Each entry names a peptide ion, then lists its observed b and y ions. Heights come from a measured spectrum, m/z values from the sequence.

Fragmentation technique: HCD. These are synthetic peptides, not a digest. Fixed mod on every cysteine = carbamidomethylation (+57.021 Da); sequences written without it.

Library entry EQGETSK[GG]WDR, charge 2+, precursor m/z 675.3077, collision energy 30
(175.119, 25%) "y1"|(258.108, 16%) "b2"|
(290.146, 20%) "y2"|(315.130, 4%) "b3"|
(444.173, 2%) "b4"|(453.725, 9%) "y6 2+"|
(476.225, 41%) "y3"|(518.246, 4%) "y7 2+"|
(546.757, 12%) "y8 2+"|(718.363, 24%) "y4"|
(805.395, 56%) "y5"|(906.443, 75%) "y6"|
(1035.485, 15%) "y7"|(1092.507, 100%) "y8"

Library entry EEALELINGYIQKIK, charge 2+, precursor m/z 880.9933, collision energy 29
(147.113, 41%) "y1"|(259.092, 47%) "b2"|
(260.197, 13%) "y2"|(330.130, 100%) "b3"|
(443.214, 18%) "b4"|(516.350, 16%) "y4"|
(572.256, 50%) "b5"|(629.434, 19%) "y5"|
(685.340, 35%) "b6"|(751.951, 16%) "y13 2+"|
(849.519, 44%) "y7"|(963.562, 88%) "y8"|
(1076.646, 75%) "y9"|(1189.730, 76%) "y10"|
(1318.773, 47%) "y11"|(1431.857, 17%) "y12"

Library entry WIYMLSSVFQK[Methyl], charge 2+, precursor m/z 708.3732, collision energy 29
(289.187, 5%) "y2"|(300.171, 32%) "b2"|
(436.255, 7%) "y3"|(463.234, 19%) "b3"|
(535.324, 2%) "y4"|(594.274, 2%) "b4"|
(622.356, 7%) "y5"|(709.388, 42%) "y6"|
(822.472, 31%) "y7"|(953.512, 29%) "y8"|
(1116.576, 100%) "y9"|(1229.660, 8%) "y10"

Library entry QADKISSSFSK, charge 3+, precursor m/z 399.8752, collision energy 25
(147.113, 19%) "y1"|(191.110, 2%) "y3 2+"|
(200.103, 3%) "b2"|(234.145, 38%) "y2"|
(234.626, 6%) "y4 2+"|(278.142, 5%) "y5 2+"|
(315.130, 2%) "b3"|(321.658, 8%) "y6 2+"|
(378.200, 4%) "y7 2+"|(381.213, 35%) "y3"|
(442.248, 13%) "y8 2+"|(443.225, 7%) "b4"|
(468.245, 53%) "y4"|(499.761, 19%) "y9 2+"|
(526.256, 8%) "b10 2+"|(535.280, 24%) "y10 2+"|
(555.277, 79%) "y5"|(642.309, 100%) "y6"|
(755.393, 18%) "y7"

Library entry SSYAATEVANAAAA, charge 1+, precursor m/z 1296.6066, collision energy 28
(409.172, 9%) "b4"|(480.209, 30%) "b5"|
(710.299, 36%) "b7"|(809.368, 35%) "b8"|
(880.405, 31%) "b9"|(994.448, 12%) "b10"|
(1065.485, 100%) "b11"|(1136.522, 16%) "b12"

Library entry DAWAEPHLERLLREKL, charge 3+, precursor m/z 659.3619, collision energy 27
(132.102, 1%) "y1"|(187.071, 6%) "b2"|
(260.197, 1%) "y2"|(373.151, 15%) "b3"|
(444.188, 8%) "b4"|(464.309, 1%) "y7 2+"|
(573.230, 3%) "b5"|(653.901, 2%) "y10 2+"|
(702.428, 67%) "y11 2+"|(766.949, 35%) "y12 2+"|
(802.468, 100%) "y13 2+"|(895.507, 25%) "y14 2+"

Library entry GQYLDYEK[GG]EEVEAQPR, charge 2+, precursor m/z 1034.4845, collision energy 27
(175.119, 6%) "y1"|(186.087, 59%) "b2"|
(272.172, 91%) "y2"|(349.151, 95%) "b3"|
(400.230, 42%) "y3"|(462.235, 19%) "b4"|
(471.267, 59%) "y4"|(577.262, 20%) "b5"|
(600.310, 95%) "y5"|(664.826, 4%) "y10 2+"|
(699.378, 43%) "y6"|(740.325, 19%) "b6"|
(746.357, 16%) "y11 2+"|(803.871, 24%) "y12 2+"|
(828.421, 61%) "y7"|(860.413, 32%) "y13 2+"|
(869.368, 23%) "b7"|(941.945, 61%) "y14 2+"|
(957.464, 99%) "y8"|(1005.974, 17%) "y15 2+"|
(1111.505, 28%) "b8"|(1199.601, 100%) "y9"|
(1240.548, 15%) "b9"|(1328.644, 74%) "y10"|
(1369.591, 14%) "b10"|(1468.659, 21%) "b11"|
(1491.707, 64%) "y11"|(1597.702, 8%) "b12"|
(1606.734, 82%) "y12"|(1668.739, 8%) "b13"|
(1719.818, 17%) "y13"|(1796.797, 11%) "b14"|
(1882.882, 6%) "y14"

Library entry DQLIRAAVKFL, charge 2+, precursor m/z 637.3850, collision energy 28
(244.093, 24%) "b2"|(279.170, 52%) "y2"|
(357.177, 10%) "b3"|(407.265, 21%) "y3"|
(498.303, 7%) "b9 2+"|(571.838, 100%) "b10 2+"|
(579.872, 14%) "y10 2+"|(626.362, 3%) "b5"|
(768.436, 17%) "b7"|(804.509, 3%) "y7"|
(867.505, 69%) "b8"|(917.593, 3%) "y8"|
(995.600, 45%) "b9"|(1030.677, 3%) "y9"

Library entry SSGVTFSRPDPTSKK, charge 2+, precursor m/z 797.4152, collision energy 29
(147.113, 9%) "y1"|(232.093, 3%) "b3"|
(275.208, 7%) "y2"|(331.161, 4%) "b4"|
(362.240, 3%) "y3"|(560.340, 93%) "y5"|
(581.814, 3%) "y10 2+"|(632.338, 5%) "y11 2+"|
(710.383, 6%) "y13 2+"|(724.362, 8%) "b14 2+"|
(772.420, 3%) "y7"|(822.410, 9%) "b8"|
(1015.553, 4%) "y9"|(1034.490, 100%) "b10"|
(1162.621, 3%) "y10"|(1232.591, 6%) "b12"|
(1263.669, 8%) "y11"|(1319.623, 9%) "b13"|
(1447.718, 11%) "b14"

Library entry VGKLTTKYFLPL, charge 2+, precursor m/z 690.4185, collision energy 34
(229.155, 100%) "y2"|(285.192, 4%) "b3"|
(342.239, 4%) "y3"|(398.276, 10%) "b4"|
(499.324, 3%) "b5"|(519.803, 1%) "b9 2+"|
(600.372, 2%) "b6"|(728.466, 3%) "b7"|
(891.530, 2%) "b8"|(1038.598, 4%) "b9"|
(1151.682, 12%) "b10"

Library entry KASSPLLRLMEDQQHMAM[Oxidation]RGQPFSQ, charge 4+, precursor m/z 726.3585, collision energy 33
(147.076, 100%) "y1"|(200.139, 13%) "b2"|
(234.108, 87%) "y2"|(287.171, 6%) "b3"|
(374.203, 6%) "b4"|(381.177, 4%) "y3"|
(427.266, 4%) "b8 2+"|(478.230, 63%) "y4"|
(549.329, 4%) "b10 2+"|(578.970, 15%) "b15 3+"|
(613.850, 9%) "b11 2+"|(622.650, 4%) "b16 3+"|
(646.329, 2%) "b17 3+"|(653.295, 11%) "y11 2+"|
(671.363, 19%) "b12 2+"|(717.324, 7%) "y12 2+"|
(735.393, 17%) "b13 2+"|(799.422, 22%) "b14 2+"|
(809.068, 28%) "b21 3+"|(819.411, 6%) "y7"|
(841.419, 4%) "b22 3+"|(843.743, 6%) "y21 3+"|
(890.442, 11%) "b23 3+"|(901.765, 17%) "y23 3+"|
(925.444, 48%) "y24 3+"|(1037.483, 9%) "y9"|
(1149.069, 11%) "b20 2+"|(1168.524, 7%) "y10"

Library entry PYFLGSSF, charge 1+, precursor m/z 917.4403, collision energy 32
(166.086, 3%) "y1"|(253.118, 8%) "y2"|
(261.123, 100%) "b2"|(340.150, 4%) "y3"|
(397.172, 2%) "y4"|(408.192, 96%) "b3"|
(510.256, 8%) "y5"|(521.276, 10%) "b4"|
(578.297, 6%) "b5"|(657.324, 5%) "y6"|
(665.329, 5%) "b6"|(752.361, 1%) "b7"

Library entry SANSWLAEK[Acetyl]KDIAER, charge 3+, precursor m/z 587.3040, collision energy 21
(159.076, 17%) "b2"|(175.119, 4%) "y1"|
(273.119, 2%) "b3"|(360.151, 5%) "b4"|
(451.259, 5%) "y7 2+"|(515.780, 11%) "y8 2+"|
(551.299, 24%) "y9 2+"|(603.310, 2%) "y5"|
(607.841, 34%) "y10 2+"|(700.880, 33%) "y11 2+"|
(744.396, 43%) "y12 2+"|(793.396, 5%) "b14 2+"|
(801.418, 100%) "y13 2+"|(836.936, 2%) "y14 2+"